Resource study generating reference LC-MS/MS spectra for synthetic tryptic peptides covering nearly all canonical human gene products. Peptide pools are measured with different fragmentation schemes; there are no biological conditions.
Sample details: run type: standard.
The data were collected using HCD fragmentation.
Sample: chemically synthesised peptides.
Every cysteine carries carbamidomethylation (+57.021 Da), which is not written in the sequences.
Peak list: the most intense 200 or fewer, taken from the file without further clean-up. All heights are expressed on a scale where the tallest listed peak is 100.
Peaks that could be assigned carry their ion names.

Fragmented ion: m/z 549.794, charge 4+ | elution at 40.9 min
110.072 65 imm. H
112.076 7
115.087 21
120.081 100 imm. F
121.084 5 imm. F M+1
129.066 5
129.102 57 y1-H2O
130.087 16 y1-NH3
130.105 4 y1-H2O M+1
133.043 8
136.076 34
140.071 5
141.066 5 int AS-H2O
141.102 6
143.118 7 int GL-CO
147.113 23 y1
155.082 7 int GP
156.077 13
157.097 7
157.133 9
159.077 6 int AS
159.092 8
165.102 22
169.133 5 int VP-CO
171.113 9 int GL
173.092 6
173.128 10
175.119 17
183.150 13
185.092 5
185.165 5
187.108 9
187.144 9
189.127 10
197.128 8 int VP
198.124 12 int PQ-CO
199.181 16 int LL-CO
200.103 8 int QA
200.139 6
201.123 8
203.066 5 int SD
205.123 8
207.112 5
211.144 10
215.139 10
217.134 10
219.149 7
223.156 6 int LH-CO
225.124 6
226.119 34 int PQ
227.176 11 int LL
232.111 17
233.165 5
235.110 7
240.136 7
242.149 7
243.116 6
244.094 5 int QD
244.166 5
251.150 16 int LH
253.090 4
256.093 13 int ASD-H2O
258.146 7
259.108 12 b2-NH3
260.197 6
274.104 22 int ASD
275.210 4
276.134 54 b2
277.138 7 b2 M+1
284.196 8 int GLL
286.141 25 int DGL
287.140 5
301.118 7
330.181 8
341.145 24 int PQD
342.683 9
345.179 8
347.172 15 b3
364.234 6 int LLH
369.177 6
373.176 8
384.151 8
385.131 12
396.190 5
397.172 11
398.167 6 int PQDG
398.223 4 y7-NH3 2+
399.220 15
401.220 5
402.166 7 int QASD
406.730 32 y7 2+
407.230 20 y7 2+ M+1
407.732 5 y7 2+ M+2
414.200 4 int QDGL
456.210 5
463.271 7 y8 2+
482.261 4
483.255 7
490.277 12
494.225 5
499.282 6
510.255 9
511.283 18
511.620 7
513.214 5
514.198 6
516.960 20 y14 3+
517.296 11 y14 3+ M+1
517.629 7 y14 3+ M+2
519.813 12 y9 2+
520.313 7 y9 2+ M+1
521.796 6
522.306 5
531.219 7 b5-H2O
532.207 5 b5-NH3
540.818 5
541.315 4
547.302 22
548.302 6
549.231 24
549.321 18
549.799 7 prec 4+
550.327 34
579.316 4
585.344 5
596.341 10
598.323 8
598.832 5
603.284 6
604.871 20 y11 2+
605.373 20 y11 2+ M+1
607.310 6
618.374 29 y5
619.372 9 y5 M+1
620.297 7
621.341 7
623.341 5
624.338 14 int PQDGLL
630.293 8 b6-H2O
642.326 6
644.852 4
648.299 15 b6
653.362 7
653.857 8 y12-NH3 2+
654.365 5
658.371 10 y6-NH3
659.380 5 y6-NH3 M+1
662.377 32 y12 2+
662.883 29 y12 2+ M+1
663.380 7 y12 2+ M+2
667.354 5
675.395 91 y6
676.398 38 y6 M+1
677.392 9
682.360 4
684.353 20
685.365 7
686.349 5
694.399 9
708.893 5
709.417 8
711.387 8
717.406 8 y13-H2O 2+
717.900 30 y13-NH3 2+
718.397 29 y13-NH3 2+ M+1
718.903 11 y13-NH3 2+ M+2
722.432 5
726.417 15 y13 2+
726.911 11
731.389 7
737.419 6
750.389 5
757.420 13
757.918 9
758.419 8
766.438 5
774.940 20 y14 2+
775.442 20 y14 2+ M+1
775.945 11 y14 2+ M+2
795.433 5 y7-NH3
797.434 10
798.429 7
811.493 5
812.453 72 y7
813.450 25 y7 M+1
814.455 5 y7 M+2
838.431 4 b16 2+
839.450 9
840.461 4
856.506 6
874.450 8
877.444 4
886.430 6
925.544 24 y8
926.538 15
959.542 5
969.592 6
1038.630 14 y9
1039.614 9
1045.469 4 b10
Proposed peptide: FQASDVPQDGLLLHGPFARK, 0.99
Mods: none
Calculated mass: 2195.1487 Da
Matched intensity: 58%
Cleavages seen: 14 of 19
Neutral mass: 2195.147 Da